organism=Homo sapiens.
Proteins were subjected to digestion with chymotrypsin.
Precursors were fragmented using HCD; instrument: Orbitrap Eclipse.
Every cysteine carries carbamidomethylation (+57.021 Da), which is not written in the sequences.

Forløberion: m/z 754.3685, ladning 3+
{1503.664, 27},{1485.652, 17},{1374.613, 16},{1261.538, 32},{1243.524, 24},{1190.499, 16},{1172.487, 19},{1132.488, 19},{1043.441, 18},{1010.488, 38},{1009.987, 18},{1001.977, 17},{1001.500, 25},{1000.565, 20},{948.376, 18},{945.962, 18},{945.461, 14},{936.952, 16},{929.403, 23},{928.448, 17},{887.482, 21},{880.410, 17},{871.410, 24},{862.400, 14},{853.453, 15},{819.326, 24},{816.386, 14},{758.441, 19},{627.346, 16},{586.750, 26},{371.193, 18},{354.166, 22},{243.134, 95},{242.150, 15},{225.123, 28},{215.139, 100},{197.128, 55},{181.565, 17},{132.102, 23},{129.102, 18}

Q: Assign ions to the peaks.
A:
132.102 y1 +L
758.441 y6
887.482 y7 +E
1000.565 y8 +L
945.461 y16^2
1009.987 y17^2 +E
243.134 b2 +EI
1190.499 b10
1261.538 b11 +A
1374.613 b12 +L
1503.664 b13 +E
816.386 b14^2 +K
880.410 b15^2 +Q
936.952 b16^2 +L
371.193 y3-H2O
225.123 b2-H2O
354.166 b3-H2O
929.403 b8-H2O
1043.441 b9-H2O
1172.487 b10-H2O
586.750 b10-H2O^2
1243.524 b11-H2O
1485.652 b13-H2O
871.410 b15-H2O^2
928.448 b16-NH3^2
215.139 a2
242.150 internal QL
945.962 y16^2 isotope
1010.488 y17^2 isotope

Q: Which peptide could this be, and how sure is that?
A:
1. EIEACRGMNEALEKQLQEL, almost certain

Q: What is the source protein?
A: Neurofilament light polypeptide (NEFL, P07196), residues 318 to 336.